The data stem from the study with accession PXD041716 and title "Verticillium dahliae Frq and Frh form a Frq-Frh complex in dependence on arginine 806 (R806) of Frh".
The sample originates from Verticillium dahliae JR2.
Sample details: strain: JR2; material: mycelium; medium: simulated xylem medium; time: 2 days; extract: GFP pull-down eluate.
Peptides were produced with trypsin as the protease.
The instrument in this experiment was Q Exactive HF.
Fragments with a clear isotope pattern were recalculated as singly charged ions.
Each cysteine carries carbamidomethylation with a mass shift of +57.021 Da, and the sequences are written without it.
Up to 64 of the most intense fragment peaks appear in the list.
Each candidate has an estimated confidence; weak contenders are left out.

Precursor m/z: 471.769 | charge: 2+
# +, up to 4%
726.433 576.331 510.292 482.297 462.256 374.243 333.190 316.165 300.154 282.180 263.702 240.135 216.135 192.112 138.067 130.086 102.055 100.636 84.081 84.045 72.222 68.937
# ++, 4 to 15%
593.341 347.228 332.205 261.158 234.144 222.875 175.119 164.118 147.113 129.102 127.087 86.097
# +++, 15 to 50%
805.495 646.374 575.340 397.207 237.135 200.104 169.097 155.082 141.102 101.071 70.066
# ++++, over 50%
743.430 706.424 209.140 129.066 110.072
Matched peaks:
| m/z | ion |
|---|---|
| 147.113 | y(1) +K |
| 234.144 | y(2) +S |
| 347.228 | y(3) +L |
| 462.256 | y(4) +D |
| 575.340 | y(5) +L |
| 646.374 | y(6) +A |
| 743.430 | y(7) +P |
| 129.066 | b(2) +GA |
| 200.104 | b(3) +A |
| 129.102 | y(1)-H2O |
| 130.086 | y(1)-NH3 |
| 216.135 | y(2)-H2O |
| 101.071 | a(2) |
| 240.135 | internal AAP |
| 282.180 | internal PAL |
| 300.154 | internal ALD |
| 397.207 | internal PALD |
| 510.292 | internal PALDL |
| 70.066 | Imm-P |
| 84.081 | Imm-K-NH3 |
| 86.097 | Imm-L/I |
Peptide call: GAAPALDLSK
Estimated probability: 0.90
Calculated mass: 941.5182 Da
Explained intensity: 44%
Backbone bonds with an ion: 8 of 9
Peptide ends: one end was not made by the enzyme